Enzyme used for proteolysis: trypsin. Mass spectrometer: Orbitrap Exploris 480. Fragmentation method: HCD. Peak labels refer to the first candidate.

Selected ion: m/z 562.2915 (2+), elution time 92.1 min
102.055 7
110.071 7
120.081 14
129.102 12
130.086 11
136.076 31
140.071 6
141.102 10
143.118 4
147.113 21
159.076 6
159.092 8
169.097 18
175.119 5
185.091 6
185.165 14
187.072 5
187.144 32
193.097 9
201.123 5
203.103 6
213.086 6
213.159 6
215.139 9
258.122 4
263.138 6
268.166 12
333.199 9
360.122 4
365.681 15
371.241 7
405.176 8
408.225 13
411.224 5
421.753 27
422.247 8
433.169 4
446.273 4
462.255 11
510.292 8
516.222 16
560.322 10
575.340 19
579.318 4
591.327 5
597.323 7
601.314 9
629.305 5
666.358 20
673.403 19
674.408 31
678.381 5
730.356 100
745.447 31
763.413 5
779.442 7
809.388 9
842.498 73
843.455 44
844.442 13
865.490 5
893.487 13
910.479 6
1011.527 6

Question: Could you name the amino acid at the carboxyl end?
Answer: Residue: lysine (K).

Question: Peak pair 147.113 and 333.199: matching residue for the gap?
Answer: They sit 186.086 apart, and that matches tryptophan (W) (residue mass 186.079).

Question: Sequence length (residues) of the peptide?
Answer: Its length is 9 residues.

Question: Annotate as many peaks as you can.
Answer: y1 +K = 147.113 | y2 +W = 333.199 | y3 +L = 446.273 | y4 +N = 560.322 | y5 +L = 673.403 | y7 +GY = 893.487 | y1-H2O = 129.102 | y1-NH3 = 130.086 | b2-H2O = 213.086 | b4-H2O = 433.169 | a1 = 102.055 | a2 = 203.103 | imm. Y = 136.076 | imm. W = 159.092

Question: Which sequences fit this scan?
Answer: ETGYLNLWK (0.99)
Looks chimeric with: TIRPM[+15.9949]DLPAVIESVK, charge 3, m/z 562.32; its peaks: b2 = 215.139 | b3 = 371.241 | y4 = 462.255 | y5 = 575.340 | y6 = 674.408 | b6 = 730.356 | y7 = 745.447 | y8 = 842.498 | b9 = 1011.527